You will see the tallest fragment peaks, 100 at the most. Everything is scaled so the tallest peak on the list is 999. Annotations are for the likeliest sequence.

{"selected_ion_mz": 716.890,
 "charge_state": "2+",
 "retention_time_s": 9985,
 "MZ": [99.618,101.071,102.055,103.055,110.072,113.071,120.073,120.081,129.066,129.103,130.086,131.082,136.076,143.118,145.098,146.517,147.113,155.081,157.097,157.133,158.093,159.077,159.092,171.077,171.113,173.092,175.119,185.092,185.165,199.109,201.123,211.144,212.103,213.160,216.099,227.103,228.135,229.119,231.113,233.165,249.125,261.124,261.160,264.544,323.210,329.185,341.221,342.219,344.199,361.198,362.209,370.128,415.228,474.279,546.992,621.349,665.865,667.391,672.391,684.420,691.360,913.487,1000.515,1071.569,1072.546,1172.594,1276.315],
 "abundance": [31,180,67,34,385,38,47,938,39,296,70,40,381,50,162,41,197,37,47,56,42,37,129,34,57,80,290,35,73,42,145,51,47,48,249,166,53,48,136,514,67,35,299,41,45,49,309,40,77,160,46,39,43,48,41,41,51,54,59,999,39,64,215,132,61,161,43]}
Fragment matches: 684.420 -> y5, 120.081 -> imm(F), 233.165 -> a2, 261.160 -> b2, 175.119 -> y1, 1000.515 -> y8, 145.098 -> internal-TA-28, 1172.594 -> y10, 361.198 -> y2, 231.113 -> internal-FT-18, 1071.569 -> y9, 159.092 -> imm(W), 173.092 -> internal-TA, 344.199 -> b3-18, 249.125 -> internal-FT, 913.487 -> y7, 667.391 -> y5-17, 211.144 -> internal-PL, 474.279 -> y3, 362.209 -> b3, 415.228 -> b4-18, 158.093 -> y1-17, 131.082 -> internal-AS-28, 159.077 -> internal-AS, 155.081 -> internal-TA-18
Best hit: LFTASNDPLLWR
Chance of being right: 0.90
Mods: none; Molecular formula: C67H101N17O18; Calculated mass: 1431.7510 Da; Bond coverage: 8 of 11; Source protein: F-box only protein 7 (FBXO7, Q9Y3I1); Protein positions: 362-373; Measured neutral mass: 1431.765 Da

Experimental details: Organism of origin: Homo sapiens. Experimental condition: material: colon mucosa biopsy (sigmoid); clinical group: healthy control; method: nanoLC C18, Q Exactive Plus, positive DDA, label-free. Fragmentation = HCD.